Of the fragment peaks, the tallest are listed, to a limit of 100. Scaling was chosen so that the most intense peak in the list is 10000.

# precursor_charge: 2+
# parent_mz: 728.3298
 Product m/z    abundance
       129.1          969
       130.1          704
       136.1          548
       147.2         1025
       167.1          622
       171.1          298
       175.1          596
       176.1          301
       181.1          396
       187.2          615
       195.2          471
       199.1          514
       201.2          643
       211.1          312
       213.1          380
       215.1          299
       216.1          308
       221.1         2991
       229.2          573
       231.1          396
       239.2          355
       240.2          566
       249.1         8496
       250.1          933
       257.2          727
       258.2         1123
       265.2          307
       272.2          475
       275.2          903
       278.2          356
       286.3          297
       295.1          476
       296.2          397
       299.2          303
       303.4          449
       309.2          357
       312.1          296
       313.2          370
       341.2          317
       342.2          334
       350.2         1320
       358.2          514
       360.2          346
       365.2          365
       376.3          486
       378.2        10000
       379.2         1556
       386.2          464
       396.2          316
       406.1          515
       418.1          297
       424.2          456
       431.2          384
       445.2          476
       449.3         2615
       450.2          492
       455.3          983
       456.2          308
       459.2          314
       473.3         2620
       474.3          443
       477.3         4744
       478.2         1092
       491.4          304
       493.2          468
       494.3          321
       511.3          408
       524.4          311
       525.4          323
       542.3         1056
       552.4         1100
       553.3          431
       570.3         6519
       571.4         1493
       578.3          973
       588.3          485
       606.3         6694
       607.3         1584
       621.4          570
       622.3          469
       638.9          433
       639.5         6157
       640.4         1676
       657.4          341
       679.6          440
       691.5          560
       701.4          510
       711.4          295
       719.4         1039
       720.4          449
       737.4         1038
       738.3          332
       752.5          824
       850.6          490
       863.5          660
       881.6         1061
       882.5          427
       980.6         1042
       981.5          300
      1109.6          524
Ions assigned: 147.2 is y1, 275.2 is y2, 376.3 is y3, 473.3 is y4, 737.4 is y6, 249.1 is b2, 378.2 is b3, 477.3 is b4, 606.3 is b5, 129.1 is y1-H2O, 257.2 is y2-H2O, 258.2 is y2-NH3, 358.2 is y3-H2O, 455.3 is y4-H2O, 542.3 is y5-H3PO4, 639.5 is y6-H3PO4, 752.5 is y7-H3PO4, 881.6 is y8-H3PO4, 980.6 is y9-H3PO4, 1109.6 is y10-H3PO4, 231.1 is b2-H2O, 459.2 is b4-H2O, 588.3 is b5-H2O, 701.4 is b6-H2O, 221.1 is a2, 350.2 is a3, 449.3 is a4, 578.3 is a5, 379.2 is b3+i, 474.3 is y4+i, 478.2 is b4+i, 607.3 is b5+i, 738.3 is y6+i, 882.5 is y8-H3PO4+i, 981.5 is y9-H3PO4+i
What it could be:
1. (-17.03)-QHEVEIPS(+79.97)PTQK (confidence 98%)
Modifications: cyclisation to pyroglutamate on the N-terminus and phosphorylation on S8
Molecular formula: C60H95N16O24P
Calculated monoisotopic mass: 1454.6443 Da
Precursor error: +0.5 ppm
Backbone bonds with an ion: 9 of 11

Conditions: The sample was taken from Mus musculus. The mass spectrometer was Orbitrap Fusion Lumos. Fragment m/z values are accurate only to about 0.5.